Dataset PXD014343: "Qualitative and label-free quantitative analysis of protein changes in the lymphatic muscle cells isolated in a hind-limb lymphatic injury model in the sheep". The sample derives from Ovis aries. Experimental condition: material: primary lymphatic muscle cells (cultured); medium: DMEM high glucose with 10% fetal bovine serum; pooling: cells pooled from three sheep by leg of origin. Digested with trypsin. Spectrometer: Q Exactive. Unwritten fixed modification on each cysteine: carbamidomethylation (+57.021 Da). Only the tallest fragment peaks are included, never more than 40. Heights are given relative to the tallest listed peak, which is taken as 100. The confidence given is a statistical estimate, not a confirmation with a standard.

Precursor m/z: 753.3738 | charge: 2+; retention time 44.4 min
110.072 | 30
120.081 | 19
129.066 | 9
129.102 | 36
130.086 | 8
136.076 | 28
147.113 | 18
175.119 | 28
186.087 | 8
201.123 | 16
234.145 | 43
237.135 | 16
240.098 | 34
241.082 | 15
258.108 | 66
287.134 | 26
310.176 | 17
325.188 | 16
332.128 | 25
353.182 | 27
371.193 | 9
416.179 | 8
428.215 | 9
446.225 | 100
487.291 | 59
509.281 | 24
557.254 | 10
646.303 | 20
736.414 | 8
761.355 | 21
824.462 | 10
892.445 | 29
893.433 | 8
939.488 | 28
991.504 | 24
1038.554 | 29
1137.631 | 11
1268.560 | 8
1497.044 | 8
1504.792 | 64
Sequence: TGQEVVFVAEPDSK (prob. 90%)
Modifications: none | Monoisotopic mass: 1504.7409 Da | Precursor mass error: -5.2 ppm | Share of listed intensity explained: 36% | Measured neutral mass: 1504.733 Da | Order taken from the database: T1-Q3, F7-V8, A9-E10, P11-D12
Ion assignments:
mz,ion
120.08,imm. F
129.10,y1-H2O
130.09,y1-NH3
147.11,y1
234.15,y2
287.13,b3
416.18,b4
428.22,y4-H2O
446.23,y4
557.25,y5-H2O
646.30,y6
892.45,y8
991.50,y9